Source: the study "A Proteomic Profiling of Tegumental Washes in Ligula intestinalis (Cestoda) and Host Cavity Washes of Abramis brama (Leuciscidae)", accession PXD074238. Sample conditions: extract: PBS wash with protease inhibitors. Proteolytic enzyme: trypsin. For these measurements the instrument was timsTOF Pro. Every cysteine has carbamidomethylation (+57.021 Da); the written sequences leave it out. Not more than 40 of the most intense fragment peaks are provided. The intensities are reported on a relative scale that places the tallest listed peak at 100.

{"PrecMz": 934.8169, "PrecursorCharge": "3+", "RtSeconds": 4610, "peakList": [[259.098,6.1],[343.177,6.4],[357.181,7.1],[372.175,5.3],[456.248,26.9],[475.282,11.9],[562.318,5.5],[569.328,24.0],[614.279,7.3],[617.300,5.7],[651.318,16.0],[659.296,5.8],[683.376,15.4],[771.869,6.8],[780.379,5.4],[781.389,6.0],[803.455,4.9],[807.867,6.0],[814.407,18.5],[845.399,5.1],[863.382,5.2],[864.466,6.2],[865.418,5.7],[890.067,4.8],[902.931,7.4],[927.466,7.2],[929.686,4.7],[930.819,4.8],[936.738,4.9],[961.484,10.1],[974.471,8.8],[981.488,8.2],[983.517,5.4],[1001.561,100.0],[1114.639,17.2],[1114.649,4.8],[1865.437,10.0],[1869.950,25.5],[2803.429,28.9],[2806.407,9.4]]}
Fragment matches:
  357.181 b3
  372.175 internal-IEE
  456.248 b4
  475.282 y4
  562.318 y5
  569.328 b5
  683.376 b6
  803.455 y7
  814.407 b7
  864.466 y15^2+
  961.484 b8
  1001.561 y9
  1114.649 y10
Rank 1: NLEVLNMFNNQIEELPTQISSLQK, probability 0.99
PTMs: none
Monoisotopic mass: 2801.4269 Da
Mass error: +0.7 ppm
Precursor neutral mass: 2801.429 Da